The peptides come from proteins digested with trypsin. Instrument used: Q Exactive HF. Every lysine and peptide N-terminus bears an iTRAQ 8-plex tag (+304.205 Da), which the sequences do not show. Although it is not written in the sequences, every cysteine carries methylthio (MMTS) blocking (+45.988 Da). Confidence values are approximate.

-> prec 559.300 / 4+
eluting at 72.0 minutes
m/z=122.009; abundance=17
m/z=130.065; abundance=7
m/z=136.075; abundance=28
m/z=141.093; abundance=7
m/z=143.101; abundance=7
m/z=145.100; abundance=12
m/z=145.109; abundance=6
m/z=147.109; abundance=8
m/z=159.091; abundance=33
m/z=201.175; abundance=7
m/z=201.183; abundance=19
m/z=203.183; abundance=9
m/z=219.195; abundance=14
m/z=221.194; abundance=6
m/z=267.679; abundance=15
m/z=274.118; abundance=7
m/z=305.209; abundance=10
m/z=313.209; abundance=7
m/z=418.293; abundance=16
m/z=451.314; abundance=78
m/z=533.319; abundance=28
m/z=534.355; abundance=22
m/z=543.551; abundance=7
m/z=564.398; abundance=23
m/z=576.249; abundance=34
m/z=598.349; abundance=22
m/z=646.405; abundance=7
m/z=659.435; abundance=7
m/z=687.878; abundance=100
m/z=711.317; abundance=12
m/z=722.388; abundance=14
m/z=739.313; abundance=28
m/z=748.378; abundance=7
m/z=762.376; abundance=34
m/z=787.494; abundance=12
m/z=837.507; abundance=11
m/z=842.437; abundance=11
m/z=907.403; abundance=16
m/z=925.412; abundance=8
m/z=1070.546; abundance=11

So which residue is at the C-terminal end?
K, lysine.

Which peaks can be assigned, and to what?
y1 451.314
y2 598.349
b1 418.293
b2 533.319
b3 646.405
b10^2+ 687.878
b11^2+ 762.376
y2-64 534.355
tag ion 305.209

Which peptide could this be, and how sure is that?
LDLAGRDLTDCLM[Oxidation]K (almost certain)

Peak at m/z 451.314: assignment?
m/z 451.314 is due to y1, that is, the last residue (K), charge 1+.

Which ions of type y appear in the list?
y1 and y2.

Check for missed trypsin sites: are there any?
Yes, 1: after R6.

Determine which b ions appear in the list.
b1, b2, b3, b10 and b11.